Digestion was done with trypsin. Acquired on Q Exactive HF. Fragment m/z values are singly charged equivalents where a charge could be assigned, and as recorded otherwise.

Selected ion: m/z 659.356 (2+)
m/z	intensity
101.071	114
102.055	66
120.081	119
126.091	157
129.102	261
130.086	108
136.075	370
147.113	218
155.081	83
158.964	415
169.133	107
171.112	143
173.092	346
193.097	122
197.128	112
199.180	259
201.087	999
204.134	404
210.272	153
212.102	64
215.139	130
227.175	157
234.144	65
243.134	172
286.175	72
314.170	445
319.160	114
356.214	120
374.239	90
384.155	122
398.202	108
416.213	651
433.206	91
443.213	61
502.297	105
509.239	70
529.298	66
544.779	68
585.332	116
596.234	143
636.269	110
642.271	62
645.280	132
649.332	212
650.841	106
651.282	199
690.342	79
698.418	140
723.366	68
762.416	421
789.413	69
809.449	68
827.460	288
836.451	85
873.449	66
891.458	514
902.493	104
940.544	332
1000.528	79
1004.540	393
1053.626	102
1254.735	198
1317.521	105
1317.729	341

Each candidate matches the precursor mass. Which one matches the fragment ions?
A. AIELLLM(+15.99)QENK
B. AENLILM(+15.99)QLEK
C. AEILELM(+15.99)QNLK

C

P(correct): 0.99
Labelled peaks: 147.11 -> y1 | 374.24 -> y3 | 502.30 -> y4 | 649.33 -> y5 | 762.42 -> y6 | 891.46 -> y7 | 1004.54 -> y8 | 201.09 -> b2 | 314.17 -> b3 | 129.10 -> y1-H2O | 130.09 -> y1-NH3 | 585.33 -> y5-CH4SO | 698.42 -> y6-CH4SO | 827.46 -> y7-CH4SO | 873.45 -> y7-H2O | 940.54 -> y8-CH4SO | 1053.63 -> y9-CH4SO | 173.09 -> a2 | 286.18 -> a3 | 650.84 -> p-NH3^2+ | 101.07 -> imm. Q | 102.06 -> imm. E